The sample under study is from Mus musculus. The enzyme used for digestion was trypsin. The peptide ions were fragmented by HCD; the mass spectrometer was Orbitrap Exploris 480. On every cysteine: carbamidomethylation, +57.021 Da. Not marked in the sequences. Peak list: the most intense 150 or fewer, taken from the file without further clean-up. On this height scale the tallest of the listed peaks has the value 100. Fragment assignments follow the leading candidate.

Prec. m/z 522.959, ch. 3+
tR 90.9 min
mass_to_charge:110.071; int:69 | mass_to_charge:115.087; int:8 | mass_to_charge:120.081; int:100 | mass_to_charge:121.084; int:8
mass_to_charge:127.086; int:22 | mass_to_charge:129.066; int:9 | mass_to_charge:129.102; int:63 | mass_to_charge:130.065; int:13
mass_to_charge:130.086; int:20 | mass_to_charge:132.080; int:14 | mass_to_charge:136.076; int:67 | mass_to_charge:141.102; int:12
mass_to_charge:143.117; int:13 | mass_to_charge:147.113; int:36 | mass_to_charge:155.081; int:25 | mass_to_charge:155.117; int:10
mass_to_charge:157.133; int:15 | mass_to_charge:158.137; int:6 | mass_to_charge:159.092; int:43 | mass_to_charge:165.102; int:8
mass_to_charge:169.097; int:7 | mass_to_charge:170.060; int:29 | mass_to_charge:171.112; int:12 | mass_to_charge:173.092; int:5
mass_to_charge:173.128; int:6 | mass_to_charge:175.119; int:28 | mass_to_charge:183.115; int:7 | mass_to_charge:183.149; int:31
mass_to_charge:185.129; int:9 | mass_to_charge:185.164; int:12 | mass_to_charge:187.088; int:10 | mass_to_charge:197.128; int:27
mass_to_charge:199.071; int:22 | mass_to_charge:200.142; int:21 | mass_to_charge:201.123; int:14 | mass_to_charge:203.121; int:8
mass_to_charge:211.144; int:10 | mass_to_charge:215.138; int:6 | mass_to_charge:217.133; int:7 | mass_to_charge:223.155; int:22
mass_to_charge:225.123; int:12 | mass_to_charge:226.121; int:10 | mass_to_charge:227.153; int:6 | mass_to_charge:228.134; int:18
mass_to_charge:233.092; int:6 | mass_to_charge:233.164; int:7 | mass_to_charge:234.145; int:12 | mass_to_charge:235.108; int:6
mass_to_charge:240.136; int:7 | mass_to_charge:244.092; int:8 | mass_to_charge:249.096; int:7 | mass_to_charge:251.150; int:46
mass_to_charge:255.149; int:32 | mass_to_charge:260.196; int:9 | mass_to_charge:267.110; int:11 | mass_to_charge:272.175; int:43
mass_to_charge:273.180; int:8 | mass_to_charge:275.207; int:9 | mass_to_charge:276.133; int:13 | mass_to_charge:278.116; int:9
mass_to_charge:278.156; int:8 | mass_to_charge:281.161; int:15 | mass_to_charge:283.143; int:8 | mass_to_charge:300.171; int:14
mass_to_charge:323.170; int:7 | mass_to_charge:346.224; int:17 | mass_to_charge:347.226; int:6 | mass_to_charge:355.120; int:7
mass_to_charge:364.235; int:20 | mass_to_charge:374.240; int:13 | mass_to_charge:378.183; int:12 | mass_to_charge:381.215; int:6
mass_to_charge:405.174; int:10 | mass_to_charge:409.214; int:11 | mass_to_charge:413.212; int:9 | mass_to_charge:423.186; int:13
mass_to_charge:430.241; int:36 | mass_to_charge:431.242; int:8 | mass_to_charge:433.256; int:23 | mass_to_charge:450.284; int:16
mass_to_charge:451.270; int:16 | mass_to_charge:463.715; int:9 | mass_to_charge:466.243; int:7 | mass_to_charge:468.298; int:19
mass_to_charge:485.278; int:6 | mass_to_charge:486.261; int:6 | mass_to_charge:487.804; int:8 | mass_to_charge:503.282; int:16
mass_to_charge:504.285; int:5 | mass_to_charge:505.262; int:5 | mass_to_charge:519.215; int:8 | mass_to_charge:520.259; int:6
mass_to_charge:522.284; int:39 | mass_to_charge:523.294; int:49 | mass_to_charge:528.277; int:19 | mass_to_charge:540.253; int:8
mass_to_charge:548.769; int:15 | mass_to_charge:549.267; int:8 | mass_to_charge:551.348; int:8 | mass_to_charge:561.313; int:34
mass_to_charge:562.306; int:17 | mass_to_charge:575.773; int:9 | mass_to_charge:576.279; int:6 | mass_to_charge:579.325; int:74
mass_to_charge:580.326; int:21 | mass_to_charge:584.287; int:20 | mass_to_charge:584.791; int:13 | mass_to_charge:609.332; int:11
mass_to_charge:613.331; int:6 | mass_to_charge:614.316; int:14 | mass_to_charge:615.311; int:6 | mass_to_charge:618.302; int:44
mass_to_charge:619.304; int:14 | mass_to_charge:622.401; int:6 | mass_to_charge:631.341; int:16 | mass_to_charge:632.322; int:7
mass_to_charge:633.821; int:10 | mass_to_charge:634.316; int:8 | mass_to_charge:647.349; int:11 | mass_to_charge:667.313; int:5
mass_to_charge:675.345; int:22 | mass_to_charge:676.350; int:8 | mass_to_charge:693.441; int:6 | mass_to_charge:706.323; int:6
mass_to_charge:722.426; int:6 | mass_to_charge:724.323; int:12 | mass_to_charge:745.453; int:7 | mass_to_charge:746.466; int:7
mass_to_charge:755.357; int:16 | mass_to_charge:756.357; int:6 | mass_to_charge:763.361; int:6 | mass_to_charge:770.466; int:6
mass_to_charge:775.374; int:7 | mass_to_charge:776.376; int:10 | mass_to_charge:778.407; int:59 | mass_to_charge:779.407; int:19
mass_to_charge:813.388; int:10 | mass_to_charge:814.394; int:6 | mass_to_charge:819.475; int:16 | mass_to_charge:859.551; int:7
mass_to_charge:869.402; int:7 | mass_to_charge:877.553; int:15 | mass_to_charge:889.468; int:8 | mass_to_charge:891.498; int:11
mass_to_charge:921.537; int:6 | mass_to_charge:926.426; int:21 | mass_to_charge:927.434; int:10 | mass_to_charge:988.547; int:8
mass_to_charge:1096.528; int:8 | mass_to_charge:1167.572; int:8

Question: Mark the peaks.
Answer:
y1 147.113
y2 260.196
y3 374.240
y4 503.282
y5 631.341
y6 778.407
y7 891.498
y8 988.547
b2 251.150
b3 364.235
b4 451.270
b5 579.325
y1-H2O 129.102
y1-NH3 130.086
y4-NH3 486.261
y5-H2O 613.331
y5-NH3 614.316
b3-H2O 346.224
b4-H2O 433.256
b4-H2O 2+ 217.133
b5-H2O 561.313
b5-H2O 2+ 281.161
a2 223.155
int. FQE 405.174
int. PLFQE 615.311
immonium H 110.071
immonium F 120.081
immonium F isotope 121.084
b3-H2O isotope 347.226
y4 isotope 504.285
b5 isotope 580.326
y6 isotope 779.407

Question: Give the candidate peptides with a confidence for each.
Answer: HLLSQPLFQENLK
Reliability: 99%
Competing matches: none close
Probably co-isolated: WLVAGLGNHGMPGTR (3+, m/z 522.60): y1 175.119, b2 300.171, y4 430.241, y6 618.302, y7 755.357, y8 869.402, y9 926.426, y11 1096.528, y12 1167.572